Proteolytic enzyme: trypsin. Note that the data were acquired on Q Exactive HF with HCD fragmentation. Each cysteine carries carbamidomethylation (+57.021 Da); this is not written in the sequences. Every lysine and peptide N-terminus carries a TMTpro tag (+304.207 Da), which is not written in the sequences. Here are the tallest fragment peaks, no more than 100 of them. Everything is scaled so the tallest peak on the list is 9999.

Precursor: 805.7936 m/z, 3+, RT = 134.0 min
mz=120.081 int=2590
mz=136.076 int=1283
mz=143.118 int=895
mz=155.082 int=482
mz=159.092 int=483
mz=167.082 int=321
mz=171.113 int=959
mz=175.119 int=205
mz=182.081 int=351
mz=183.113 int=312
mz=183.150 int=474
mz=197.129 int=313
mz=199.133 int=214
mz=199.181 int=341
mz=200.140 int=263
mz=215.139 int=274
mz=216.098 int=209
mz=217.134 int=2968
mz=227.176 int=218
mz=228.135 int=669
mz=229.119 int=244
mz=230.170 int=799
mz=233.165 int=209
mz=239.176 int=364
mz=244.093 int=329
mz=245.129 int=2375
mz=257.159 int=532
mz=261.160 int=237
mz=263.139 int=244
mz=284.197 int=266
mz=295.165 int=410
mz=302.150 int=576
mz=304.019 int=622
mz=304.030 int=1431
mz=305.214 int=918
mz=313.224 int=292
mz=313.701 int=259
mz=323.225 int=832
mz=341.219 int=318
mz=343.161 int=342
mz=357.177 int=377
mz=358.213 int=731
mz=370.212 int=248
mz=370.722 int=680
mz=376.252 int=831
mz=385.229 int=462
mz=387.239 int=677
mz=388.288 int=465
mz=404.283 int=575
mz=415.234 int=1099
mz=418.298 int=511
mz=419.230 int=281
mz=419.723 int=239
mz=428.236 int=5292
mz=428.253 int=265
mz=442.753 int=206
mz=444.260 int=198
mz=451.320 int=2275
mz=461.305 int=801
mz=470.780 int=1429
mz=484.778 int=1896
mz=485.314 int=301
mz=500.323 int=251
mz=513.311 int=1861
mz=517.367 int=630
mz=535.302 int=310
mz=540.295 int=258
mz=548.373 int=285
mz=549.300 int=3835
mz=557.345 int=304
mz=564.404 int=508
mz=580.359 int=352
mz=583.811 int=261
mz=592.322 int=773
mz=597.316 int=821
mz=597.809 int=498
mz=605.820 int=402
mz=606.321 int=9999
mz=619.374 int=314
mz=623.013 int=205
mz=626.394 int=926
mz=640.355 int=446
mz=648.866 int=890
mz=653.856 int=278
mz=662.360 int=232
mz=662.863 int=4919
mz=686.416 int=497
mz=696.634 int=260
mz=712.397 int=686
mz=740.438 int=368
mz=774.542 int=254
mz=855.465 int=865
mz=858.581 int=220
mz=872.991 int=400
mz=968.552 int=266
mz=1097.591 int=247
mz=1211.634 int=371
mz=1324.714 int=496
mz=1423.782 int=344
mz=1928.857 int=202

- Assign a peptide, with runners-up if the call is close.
  AHLNDLENIVPFLGIGLLY
Confidence: almost certain, 99%

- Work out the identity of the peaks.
  120.081  imm(F)
136.076  imm(Y)
143.118  internal-LG-CO
171.113  internal-LG
182.081  y1
197.129  internal-VP
199.181  internal-LL-CO
200.140  internal-LN-CO
216.098  internal-EN-CO
217.134  internal-PF-CO
227.176  internal-LL
228.135  internal-LN
229.119  internal-DL
233.165  internal-FL-CO
244.093  internal-EN
245.129  internal-PF
257.159  b2²⁺
261.160  internal-FL
284.197  internal-LGI
295.165  y2
305.214  intact tag
313.701  b3²⁺
341.219  internal-LGIG
343.161  internal-LND
357.177  internal-LEN
358.213  internal-PFL
370.722  b4²⁺
376.252  b1
415.234  internal-PFLG
419.230  b5-H2O²⁺
419.723  b5-NH3²⁺
428.236  b5²⁺
484.778  b6²⁺
485.314  a2
513.311  b2
540.295  b7-H2O²⁺
549.300  b7²⁺
597.316  b8-H2O²⁺
597.809  b8-NH3²⁺
606.321  b8²⁺
626.394  b3
653.856  b9-H2O²⁺
662.863  b9²⁺
712.397  b10²⁺
740.438  b4
855.465  b5
968.552  b6
1097.591  b7
1211.634  b8
1324.714  b9
1423.782  b10

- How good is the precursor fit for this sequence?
  By calculation the m/z is 805.7918, which means an error of +2.3 ppm.

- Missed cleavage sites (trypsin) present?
  No site was missed.

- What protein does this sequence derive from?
  Microsomal glutathione S-transferase 1 (Mgst1, P08011), residues 75 to 93.